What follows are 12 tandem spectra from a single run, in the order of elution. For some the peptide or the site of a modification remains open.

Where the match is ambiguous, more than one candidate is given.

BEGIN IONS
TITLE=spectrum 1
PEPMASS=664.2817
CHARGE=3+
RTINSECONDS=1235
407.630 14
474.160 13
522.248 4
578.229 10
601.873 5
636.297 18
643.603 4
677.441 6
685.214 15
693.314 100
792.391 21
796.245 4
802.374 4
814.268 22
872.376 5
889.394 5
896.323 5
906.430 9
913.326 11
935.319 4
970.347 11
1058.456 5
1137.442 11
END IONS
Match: M(ox)VGENNEVTANVGGGSSSNK plus an aluminium ion in place of three protons (+23.958 Da), site not determined
Match confidence: about even
Peak labels:
- y5, 522.248
- y7, 636.297
- b6, 685.214
- y8, 693.314
- y9, 792.391
- b7-H2O, 796.245
- b7, 814.268
- y10-NH3, 889.394
- y10, 906.430
- b8, 913.326

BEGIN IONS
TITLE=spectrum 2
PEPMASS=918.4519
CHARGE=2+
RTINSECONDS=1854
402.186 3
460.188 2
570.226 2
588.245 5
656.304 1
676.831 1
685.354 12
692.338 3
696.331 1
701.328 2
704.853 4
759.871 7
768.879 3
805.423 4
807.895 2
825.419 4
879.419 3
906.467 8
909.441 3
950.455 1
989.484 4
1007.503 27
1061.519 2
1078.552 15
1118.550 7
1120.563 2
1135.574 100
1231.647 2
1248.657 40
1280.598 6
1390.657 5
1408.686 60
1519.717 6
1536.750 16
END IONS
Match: GELQC(cam)IGATTLD(-h2o)EYRK
Match confidence: less likely
Alternatives: GELQC(cam)IGATTID(-h2o)EYRK [less likely]; GELQC(cam)IGATTLDE(-h2o)YRK [less likely]
Peak labels for the first candidate:
- b5, 588.245
- y5, 692.338
- y12-NH3^2+, 696.331
- b6, 701.328
- y12^2+, 704.853
- y13-H2O^2+, 759.871
- y13^2+, 768.879
- y6, 805.423
- y14^2+, 825.419
- y7, 906.467
- parent-H2O^2+, 909.441
- y9-NH3, 1061.519
- y9, 1078.552
- y10-NH3, 1118.550
- y10, 1135.574
- y11, 1248.657
- y12, 1408.686
- y13-NH3, 1519.717
- y13, 1536.750

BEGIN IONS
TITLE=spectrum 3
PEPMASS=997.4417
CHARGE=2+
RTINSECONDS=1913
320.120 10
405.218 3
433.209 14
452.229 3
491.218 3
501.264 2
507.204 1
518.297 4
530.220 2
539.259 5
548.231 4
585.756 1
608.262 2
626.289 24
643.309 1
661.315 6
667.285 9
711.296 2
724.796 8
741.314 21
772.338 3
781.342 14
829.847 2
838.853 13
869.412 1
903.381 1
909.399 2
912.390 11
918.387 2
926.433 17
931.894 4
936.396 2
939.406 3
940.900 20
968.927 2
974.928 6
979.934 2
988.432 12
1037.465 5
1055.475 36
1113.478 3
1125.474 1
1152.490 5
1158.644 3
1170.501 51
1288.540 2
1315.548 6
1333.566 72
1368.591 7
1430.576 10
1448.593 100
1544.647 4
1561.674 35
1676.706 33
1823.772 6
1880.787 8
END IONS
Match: IGFDLDYDEK(cam)DSSYNR
Match confidence: about even
Alternatives: IGFDLDYDE(cam)KDSSYNR [less likely]
Positional isomers that this scan does not fully resolve.
Peak labels for the first candidate:
- b4, 433.209
- y3, 452.229
- y4, 539.259
- y9^2+, 585.756
- y5, 626.289
- b6-H2O, 643.309
- b6, 661.315
- y10^2+, 667.285
- y11^2+, 724.796
- y6, 741.314
- y12-H2O^2+, 772.338
- y12^2+, 781.342
- y13-H2O^2+, 829.847
- y13^2+, 838.853
- y14-H2O^2+, 903.381
- y7-NH3, 909.399
- y14^2+, 912.390
- y7, 926.433
- y15-H2O^2+, 931.894
- b8, 939.406
- y15^2+, 940.900
- parent-H2O^2+, 988.432
- y8-H2O, 1037.465
- y8, 1055.475
- y9-H2O, 1152.490
- y9, 1170.501
- y10-H2O, 1315.548
- y10, 1333.566
- b11, 1368.591
- y11-H2O, 1430.576
- y11, 1448.593
- y12-NH3, 1544.647
- y12, 1561.674
- y13, 1676.706
- y14, 1823.772
- y15, 1880.787

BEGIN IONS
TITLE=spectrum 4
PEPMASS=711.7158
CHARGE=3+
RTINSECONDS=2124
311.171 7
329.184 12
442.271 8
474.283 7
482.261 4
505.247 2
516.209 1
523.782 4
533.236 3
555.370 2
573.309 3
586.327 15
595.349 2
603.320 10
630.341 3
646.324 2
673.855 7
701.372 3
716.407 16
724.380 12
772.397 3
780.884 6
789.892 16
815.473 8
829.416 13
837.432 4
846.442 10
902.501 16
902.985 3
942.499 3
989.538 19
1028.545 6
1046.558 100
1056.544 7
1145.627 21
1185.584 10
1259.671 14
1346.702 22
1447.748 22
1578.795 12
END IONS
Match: NTLLIMTSNVGSSVIEK(cam)GGR
Match confidence: more likely than not
Peak labels:
- b3-H2O, 311.171
- b3, 329.184
- b4, 442.271
- y4, 474.283
- y10^2+, 523.782
- y11^2+, 573.309
- y5, 603.320
- y12^2+, 630.341
- y13^2+, 673.855
- y6, 716.407
- y14^2+, 724.380
- y15-H2O^2+, 780.884
- y15^2+, 789.892
- y7, 815.473
- y16-H2O^2+, 837.432
- y16^2+, 846.442
- y8, 902.501
- y17^2+, 902.985
- b18-H2O^2+, 942.499
- y9, 989.538
- y10-H2O, 1028.545
- y10, 1046.558
- y11, 1145.627
- y12, 1259.671
- y13, 1346.702
- y14, 1447.748
- y15, 1578.795

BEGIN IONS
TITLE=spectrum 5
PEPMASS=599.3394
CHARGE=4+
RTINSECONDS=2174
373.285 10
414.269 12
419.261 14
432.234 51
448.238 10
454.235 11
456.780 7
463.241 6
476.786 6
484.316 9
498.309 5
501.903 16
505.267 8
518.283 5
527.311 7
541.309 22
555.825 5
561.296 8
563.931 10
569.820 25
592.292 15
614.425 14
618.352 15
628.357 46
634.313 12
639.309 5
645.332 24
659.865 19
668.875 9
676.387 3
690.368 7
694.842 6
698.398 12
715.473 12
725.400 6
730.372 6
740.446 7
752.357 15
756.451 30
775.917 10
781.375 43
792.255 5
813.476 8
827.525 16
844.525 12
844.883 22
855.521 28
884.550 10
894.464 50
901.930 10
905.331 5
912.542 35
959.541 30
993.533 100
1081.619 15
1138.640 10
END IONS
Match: RFQPVKVPE(cam)PTVDETIQILK
Match confidence: less likely
Alternatives: RFQPVK(cam)VPEPTVDETIQILK [less likely]
Positional isomers that this scan does not fully resolve.
Peak labels for the first candidate:
- y3, 373.285
- b7-H2O^2+, 419.261
- b3, 432.234
- b8^2+, 476.786
- y4-NH3, 484.316
- b9^2+, 569.820
- y5, 614.425
- b10^2+, 618.352
- b5, 628.357
- b11-H2O^2+, 659.865
- b11^2+, 668.875
- y6, 715.473
- b6, 756.451
- b13^2+, 775.917
- a7, 827.525
- y7, 844.525
- b7, 855.521
- y8, 959.541
- b9, 1138.640

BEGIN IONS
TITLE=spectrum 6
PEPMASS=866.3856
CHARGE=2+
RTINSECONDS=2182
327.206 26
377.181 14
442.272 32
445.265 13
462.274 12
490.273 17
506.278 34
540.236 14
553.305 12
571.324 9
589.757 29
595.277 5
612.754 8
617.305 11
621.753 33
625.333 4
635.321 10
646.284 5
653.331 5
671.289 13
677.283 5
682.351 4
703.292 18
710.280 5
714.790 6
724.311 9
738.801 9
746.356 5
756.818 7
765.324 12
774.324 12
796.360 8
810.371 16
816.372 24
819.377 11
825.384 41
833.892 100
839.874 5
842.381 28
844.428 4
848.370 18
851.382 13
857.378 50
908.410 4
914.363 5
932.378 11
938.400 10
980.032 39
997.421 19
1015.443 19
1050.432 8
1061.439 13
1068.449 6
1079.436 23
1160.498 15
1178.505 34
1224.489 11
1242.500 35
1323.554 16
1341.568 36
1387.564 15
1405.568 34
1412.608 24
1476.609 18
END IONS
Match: ALAAYYFGSEEAM(ox)IR, carrying an aluminium ion in place of three protons (+23.958 Da) at an undetermined site
Match confidence: highly likely
Peak labels:
- b4, 327.206
- a5, 462.274
- b5, 490.273
- y4, 506.278
- y5-CH4SO, 571.324
- y10-CH4SO^2+, 589.757
- y10-H2O^2+, 612.754
- y5-H2O, 617.305
- y10^2+, 621.753
- a6, 625.333
- y5, 635.321
- b6, 653.331
- y11-CH4SO^2+, 671.289
- y11^2+, 703.292
- y12^2+, 738.801
- y13-H2O^2+, 765.324
- y13^2+, 774.324
- parent-H2O^2+, 857.378
- y8-H2O, 914.363
- y8, 932.378
- y9-CH4SO, 1015.443
- y9-H2O, 1061.439
- y9, 1079.436
- y10-CH4SO, 1178.505
- y10-H2O, 1224.489
- y10, 1242.500
- y11-CH4SO, 1341.568
- y11-H2O, 1387.564
- y11, 1405.568
- y12-CH4SO, 1412.608
- y12, 1476.609

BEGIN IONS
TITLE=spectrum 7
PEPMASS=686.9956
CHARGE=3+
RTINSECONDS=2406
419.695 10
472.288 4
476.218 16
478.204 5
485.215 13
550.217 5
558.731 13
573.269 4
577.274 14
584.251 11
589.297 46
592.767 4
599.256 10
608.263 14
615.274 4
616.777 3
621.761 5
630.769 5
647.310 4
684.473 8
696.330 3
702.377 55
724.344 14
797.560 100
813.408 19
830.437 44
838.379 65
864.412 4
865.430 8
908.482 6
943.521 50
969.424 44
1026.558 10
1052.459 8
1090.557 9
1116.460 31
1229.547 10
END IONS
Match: AHPD(cam)VFNMM(ox)LQILEDGR
Match confidence: less likely
Alternatives: AH(cam)PDVFNMM(ox)LQILEDGR [less likely]; (cam)-AHPDVFNMM(ox)LQILEDGR [less likely]
Positional isomers that this scan does not fully resolve.
Peak labels for the first candidate:
- b7^2+, 419.695
- b4, 478.204
- b8^2+, 485.215
- b9-NH3^2+, 550.217
- b9^2+, 558.731
- b5, 577.274
- y5, 589.297
- b10^2+, 615.274
- y6, 702.377
- b6, 724.344
- y7-NH3, 813.408
- y7, 830.437
- b7, 838.379
- y8, 943.521
- b8, 969.424
- y9-CH4SO, 1026.558
- b9-CH4SO, 1052.459
- y9, 1090.557
- b9, 1116.460
- b10, 1229.547

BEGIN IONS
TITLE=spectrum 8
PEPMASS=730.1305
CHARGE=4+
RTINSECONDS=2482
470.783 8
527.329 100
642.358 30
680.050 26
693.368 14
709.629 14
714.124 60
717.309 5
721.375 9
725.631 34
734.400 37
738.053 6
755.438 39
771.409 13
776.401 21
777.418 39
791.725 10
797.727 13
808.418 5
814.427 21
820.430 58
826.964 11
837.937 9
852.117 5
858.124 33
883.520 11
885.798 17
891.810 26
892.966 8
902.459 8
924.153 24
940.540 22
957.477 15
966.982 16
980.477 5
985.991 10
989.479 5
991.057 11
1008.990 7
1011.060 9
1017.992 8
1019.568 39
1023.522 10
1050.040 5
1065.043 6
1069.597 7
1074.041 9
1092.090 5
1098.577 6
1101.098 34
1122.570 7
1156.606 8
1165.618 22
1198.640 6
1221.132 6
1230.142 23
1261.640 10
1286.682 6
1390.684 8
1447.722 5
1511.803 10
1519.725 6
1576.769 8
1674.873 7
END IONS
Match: MPTLEEYGTNLTK(cam)LAEEGKLDPVVGR
Match confidence: less likely
Alternatives: (cam)-MPTLEEYGTNLTKLAEEGKLDPVVGR [less likely]; MPTLEE(cam)YGTNLTKLAEEGKLDPVVGR [less likely]; MPTLE(cam)EYGTNLTKLAEEGKLDPVVGR [less likely]
Positional isomers that this scan does not fully resolve.
Peak labels for the first candidate:
- y9^2+, 470.783
- y5, 527.329
- y6, 642.358
- parent-H2O^4+, 725.631
- y7, 755.438
- b21^3+, 797.727
- y8, 883.520
- y9, 940.540
- b17-H2O^2+, 980.477
- b17^2+, 989.479
- b18-H2O^2+, 1008.990
- b18^2+, 1017.992
- y10, 1069.597
- y11, 1198.640

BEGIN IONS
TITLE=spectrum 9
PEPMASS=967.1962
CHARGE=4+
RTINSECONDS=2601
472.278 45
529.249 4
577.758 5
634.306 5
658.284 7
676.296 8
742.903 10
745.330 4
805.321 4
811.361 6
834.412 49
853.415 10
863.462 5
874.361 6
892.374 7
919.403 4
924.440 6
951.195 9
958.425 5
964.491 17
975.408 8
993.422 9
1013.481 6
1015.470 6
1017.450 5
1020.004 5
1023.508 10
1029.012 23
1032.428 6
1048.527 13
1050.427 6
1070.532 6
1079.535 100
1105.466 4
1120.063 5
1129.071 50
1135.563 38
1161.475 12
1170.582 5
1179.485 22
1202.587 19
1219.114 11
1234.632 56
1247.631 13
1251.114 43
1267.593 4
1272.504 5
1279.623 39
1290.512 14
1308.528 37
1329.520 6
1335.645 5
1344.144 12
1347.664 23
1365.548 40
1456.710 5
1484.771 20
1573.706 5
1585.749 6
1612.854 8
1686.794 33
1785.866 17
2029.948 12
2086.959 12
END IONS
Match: EMSKAESETGEEGPM(ox)VTESDIQHIVSSW(diox)TGIPVEK
Match confidence: more likely than not
Peak labels:
- y4, 472.278
- b5-H2O, 529.249
- b6-H2O, 658.284
- b6, 676.296
- b15^2+, 805.321
- y22^3+, 834.412
- y23^3+, 853.415
- y15^2+, 863.462
- b8-H2O, 874.361
- b8, 892.374
- parent-CH4SO^4+, 951.195
- y17^2+, 964.491
- b9-H2O, 975.408
- b9, 993.422
- y18-H2O^2+, 1020.004
- y18^2+, 1029.012
- b10-H2O, 1032.428
- y9, 1048.527
- y19-H2O^2+, 1070.532
- y19^2+, 1079.535
- y20-H2O^2+, 1120.063
- y20^2+, 1129.071
- y10, 1135.563
- b11-H2O, 1161.475
- y21-CH4SO^2+, 1170.582
- b11, 1179.485
- y21^2+, 1202.587
- y22-CH4SO^2+, 1219.114
- y11, 1234.632
- y23-CH4SO^2+, 1247.631
- y22^2+, 1251.114
- y23^2+, 1279.623
- b12-H2O, 1290.512
- b12, 1308.528
- y24-NH3^2+, 1335.645
- y24^2+, 1344.144
- b13, 1365.548
- y13, 1484.771

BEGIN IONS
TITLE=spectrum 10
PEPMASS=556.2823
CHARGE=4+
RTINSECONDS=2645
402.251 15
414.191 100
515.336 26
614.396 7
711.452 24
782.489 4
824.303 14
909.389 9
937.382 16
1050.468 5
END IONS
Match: ALGEAQDDILQFDAPVLINR, carrying an aluminium ion in place of three protons (+23.958 Da) at an undetermined site
Match confidence: about even
Peak labels:
- y3, 402.251
- y4, 515.336
- y5, 614.396
- y6, 711.452
- y7, 782.489
- b8, 824.303
- a9, 909.389
- b9, 937.382
- b10, 1050.468

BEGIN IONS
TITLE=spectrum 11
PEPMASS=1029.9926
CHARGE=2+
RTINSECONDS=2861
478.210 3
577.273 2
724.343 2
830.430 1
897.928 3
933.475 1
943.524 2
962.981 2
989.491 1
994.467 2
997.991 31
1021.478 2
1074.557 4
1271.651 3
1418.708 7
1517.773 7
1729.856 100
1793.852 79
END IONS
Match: AH(cam)PDVFNM(ox)MLQILEDGR
Match confidence: less likely
Alternatives: (cam)-AHPDVFNM(ox)MLQILEDGR [less likely]
Positional isomers that this scan does not fully resolve.
Peak labels for the first candidate:
- b4, 478.210
- b5, 577.273
- b6, 724.343
- y7, 830.430
- y8, 943.524
- y16^2+, 994.467
- parent-CH4SO^2+, 997.991
- parent-NH3^2+, 1021.478
- y9, 1074.557
- y12-CH4SO, 1418.708
- y13-CH4SO, 1517.773
- y15-CH4SO, 1729.856
- y15, 1793.852

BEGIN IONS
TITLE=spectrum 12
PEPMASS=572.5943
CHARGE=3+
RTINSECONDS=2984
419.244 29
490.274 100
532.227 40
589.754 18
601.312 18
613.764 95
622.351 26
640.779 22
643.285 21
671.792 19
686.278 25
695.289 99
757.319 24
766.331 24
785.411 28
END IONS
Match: ALAAYYFGSEEAMIR plus an aluminium ion in place of three protons (+23.958 Da), site not determined
Match confidence: about even
Peak labels:
- y3, 419.244
- b5, 490.274
- y9^2+, 532.227
- y10^2+, 613.764
- y5, 643.285
- y11-H2O^2+, 686.278
- y11^2+, 695.289
- y13-H2O^2+, 757.319
- y13^2+, 766.331

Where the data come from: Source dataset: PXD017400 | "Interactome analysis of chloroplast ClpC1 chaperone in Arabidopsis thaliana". The origin of the sample is Arabidopsis thaliana. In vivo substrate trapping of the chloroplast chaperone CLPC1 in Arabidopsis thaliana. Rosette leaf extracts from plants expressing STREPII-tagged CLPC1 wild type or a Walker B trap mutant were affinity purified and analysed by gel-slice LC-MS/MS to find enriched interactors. Sample conditions: material: rosette leaf, StrepTactin affinity eluate. Digestion: trypsin. Data acquired on Q Exactive.